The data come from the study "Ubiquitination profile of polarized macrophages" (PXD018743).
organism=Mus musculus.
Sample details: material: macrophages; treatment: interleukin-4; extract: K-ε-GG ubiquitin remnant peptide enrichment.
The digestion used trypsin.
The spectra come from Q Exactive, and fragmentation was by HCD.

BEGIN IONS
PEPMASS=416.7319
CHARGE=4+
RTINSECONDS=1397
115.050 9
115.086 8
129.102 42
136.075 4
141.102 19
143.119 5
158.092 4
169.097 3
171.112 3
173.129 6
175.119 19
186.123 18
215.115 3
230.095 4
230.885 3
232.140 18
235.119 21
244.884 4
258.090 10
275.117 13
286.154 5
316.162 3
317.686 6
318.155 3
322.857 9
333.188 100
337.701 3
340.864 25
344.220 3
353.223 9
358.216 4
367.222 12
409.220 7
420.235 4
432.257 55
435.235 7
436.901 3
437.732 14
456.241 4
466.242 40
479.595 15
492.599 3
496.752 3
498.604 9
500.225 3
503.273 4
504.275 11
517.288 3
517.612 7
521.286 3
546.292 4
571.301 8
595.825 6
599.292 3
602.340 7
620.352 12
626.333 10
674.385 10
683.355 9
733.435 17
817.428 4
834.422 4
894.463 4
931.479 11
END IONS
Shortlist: {"IGKPHTVPC(cam)K(gg)VTGR": "99%"}
Modified residues: carbamidomethylation on C9 and a diglycine remnant of ubiquitin on K10; Monoisotopic mass: 1662.8988 Da; Error: -0.2 ppm; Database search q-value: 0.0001; Protein match: Small ribosomal subunit protein uS5 (Rps2, P25444); Observed mass: 1662.898 Da; Order taken from the database: P4-T6
Annotation:
175.12 → y1+
232.14 → y2+
333.19 → y3+
432.26 → y4+
337.70 → y5++
834.42 → y6+
931.48 → y7+
466.24 → y7++
683.36 → y11++
498.60 → y12+++
517.61 → y13+++
171.11 → b2+
317.69 → b6++
733.44 → b7+
367.22 → b7++
158.09 → y1-NH3+
215.12 → y2-NH3+
316.16 → y3-NH3+
141.10 → b3-H2O++
358.22 → b7-H2O++
143.12 → a2+
186.12 → internal-GK
230.10 → internal-PC(cam)-CO
235.12 → internal-PH
258.09 → internal-PC(cam)
420.24 → internal-GKPH
435.24 → internal-PHTV
500.23 → internal-PC(cam)K(gg)
599.29 → internal-VPC(cam)K(gg)